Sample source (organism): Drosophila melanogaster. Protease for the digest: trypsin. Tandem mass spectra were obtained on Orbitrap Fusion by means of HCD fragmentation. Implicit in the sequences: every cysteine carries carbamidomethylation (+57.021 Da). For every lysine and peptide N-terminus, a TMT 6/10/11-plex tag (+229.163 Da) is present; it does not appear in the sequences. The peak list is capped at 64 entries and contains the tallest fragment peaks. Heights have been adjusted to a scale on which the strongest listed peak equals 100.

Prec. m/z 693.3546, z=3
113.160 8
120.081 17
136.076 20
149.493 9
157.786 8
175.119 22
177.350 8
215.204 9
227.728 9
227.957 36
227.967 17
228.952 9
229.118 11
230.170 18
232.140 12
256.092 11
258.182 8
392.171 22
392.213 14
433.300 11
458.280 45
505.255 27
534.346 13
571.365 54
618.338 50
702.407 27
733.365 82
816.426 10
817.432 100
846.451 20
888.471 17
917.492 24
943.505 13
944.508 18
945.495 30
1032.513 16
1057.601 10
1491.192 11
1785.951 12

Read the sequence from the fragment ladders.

The neutral mass of the precursor (m/z 693.3546, 3+) is 2077.042 Da.

y series, C-terminal end first, starting from the mass of water plus a proton (19.018):
y1 175.119: +156.101 = R
y2 232.140: +57.021 = G
y3 392.171: +160.031 = C(+57.02)
y4 505.255: +113.084 = L/I
y5 618.338: +113.083 = L/I
y6 733.365: +115.027 = D
y7 846.451: +113.086 = L/I
y8 917.492: +71.041 = A
y9 1032.513: +115.021 = D
Delta mass, final y ion to intact peptide (MH+): 1045.54 = an unresolved gap

b series, reading in from the N-terminus, initial value a proton (1.007):
b2 458.280: +457.273 = a gap (could be D + L/I, or E + V, or M + P, after taking off the terminal +229.16, in either order)
b3 571.365: +113.085 = L/I
b4 702.407: +131.042 = M
b5 817.432: +115.025 = D
b6 888.471: +71.039 = A
b7 945.495: +57.024 = G

From b 945.495, y 1032.513 and the neutral mass: 101.05 = T

The steps fix [457.273]LMDAGTDALDLLCGR, where a mass stands for residues that they leave open. Any L could be I.

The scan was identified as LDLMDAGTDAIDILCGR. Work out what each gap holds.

457.273: (+229.16)-LD, 457.274 by calculation
Calculated mass 2077.039 Da; observed 2077.042 Da.

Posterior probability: 99%
Ions assigned: y1 175.119; int DL 229.118; cleaved tag 230.170; y2 232.140; y3 392.171; b2 458.280; y4 505.255; b3 571.365; y5 618.338; b4 702.407; y6 733.365; b5 817.432; y7 846.451; b6 888.471; y8 917.492; b7 945.495; y9 1032.513